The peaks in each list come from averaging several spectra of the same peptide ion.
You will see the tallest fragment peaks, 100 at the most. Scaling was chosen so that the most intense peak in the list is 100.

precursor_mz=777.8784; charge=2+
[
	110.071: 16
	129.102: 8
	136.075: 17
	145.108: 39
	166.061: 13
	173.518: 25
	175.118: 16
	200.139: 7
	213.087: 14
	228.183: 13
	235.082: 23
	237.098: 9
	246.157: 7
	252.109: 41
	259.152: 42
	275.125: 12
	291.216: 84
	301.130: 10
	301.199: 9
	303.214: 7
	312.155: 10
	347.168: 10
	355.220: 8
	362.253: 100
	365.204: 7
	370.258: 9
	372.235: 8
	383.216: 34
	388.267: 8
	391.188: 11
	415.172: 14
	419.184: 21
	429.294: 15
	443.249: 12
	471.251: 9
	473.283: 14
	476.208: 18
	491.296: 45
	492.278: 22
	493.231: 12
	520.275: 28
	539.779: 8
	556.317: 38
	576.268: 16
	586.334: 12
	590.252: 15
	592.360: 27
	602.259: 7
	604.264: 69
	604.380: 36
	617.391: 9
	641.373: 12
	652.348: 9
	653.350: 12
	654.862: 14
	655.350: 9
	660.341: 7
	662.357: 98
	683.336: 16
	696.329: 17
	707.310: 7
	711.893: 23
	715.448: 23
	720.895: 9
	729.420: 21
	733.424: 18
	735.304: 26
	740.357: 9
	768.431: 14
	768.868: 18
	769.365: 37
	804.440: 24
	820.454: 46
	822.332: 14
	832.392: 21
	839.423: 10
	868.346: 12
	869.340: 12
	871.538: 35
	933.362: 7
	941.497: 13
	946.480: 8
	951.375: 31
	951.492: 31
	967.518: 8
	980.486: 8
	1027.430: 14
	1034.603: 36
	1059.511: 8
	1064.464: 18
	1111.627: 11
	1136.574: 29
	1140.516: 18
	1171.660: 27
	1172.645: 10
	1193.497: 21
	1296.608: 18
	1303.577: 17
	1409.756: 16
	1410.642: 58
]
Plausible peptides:
  (itraq4)-NC(cam)GQMSEIEAK(itraq4) | confident
PTMs: an iTRAQ 4-plex tag on the N-terminus, carbamidomethylation on C2 and an iTRAQ 4-plex tag on K11 | Molecular formula: C57[13C]6H107N17[15N]2O22S2 | Calculated monoisotopic mass: 1553.7421 Da | Explained intensity: 40% | Backbone bonds with an ion: 10 of 10
Fragment assignments: 145.108 (cleaved tag) | 259.152 (b1) | 291.216 (y1) | 362.253 (y2) | 391.188 (a2) | 419.184 (b2) | 473.283 (y3-H2O) | 476.208 (b3) | 491.296 (y3) | 576.268 (a4) | 604.264 (b4) | 604.380 (y4) | 707.310 (a5) | 733.424 (y5) | 735.304 (b5) | 768.868 (p-H2O^2) | 769.365 (p-NH3^2) | 820.454 (y6) | 822.332 (b6) | 933.362 (b7-H2O) | 951.375 (b7) | 951.492 (y7) | 1064.464 (b8) | 1136.574 (y9) | 1193.497 (b9) | 1296.608 (y10)

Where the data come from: Material from Plasmodium falciparum was analysed. Ion dissociation was performed by HCD.